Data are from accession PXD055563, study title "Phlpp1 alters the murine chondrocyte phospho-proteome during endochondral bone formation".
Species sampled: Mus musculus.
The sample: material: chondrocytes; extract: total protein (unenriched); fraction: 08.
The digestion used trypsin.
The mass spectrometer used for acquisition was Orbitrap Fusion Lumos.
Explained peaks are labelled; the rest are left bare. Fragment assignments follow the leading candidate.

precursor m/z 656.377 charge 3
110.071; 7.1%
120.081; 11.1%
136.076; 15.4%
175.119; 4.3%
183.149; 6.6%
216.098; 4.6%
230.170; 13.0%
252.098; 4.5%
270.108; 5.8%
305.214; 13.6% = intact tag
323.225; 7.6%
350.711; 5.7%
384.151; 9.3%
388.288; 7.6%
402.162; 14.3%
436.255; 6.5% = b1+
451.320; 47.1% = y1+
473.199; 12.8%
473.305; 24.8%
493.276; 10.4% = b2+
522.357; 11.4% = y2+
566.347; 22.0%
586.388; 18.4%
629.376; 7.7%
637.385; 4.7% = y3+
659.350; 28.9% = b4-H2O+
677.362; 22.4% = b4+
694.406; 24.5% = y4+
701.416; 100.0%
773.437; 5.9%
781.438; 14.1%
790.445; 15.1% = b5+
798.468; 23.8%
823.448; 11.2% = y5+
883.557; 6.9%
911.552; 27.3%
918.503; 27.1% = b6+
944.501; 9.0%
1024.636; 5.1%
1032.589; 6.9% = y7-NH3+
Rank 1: (+304.21)-MGPSLQLIEGDAK(+304.21)
Match confidence: 99%
Could also be: -
Modifications: a TMTpro tag on the N-terminus and a TMTpro tag on K13
Intensity explained: 37%
Backbone bonds with an ion: 10 of 12
Protein's organism: Mus musculus
Precursor neutral mass: 1966.109 Da
Order not fixed by the main ion series: P3-S4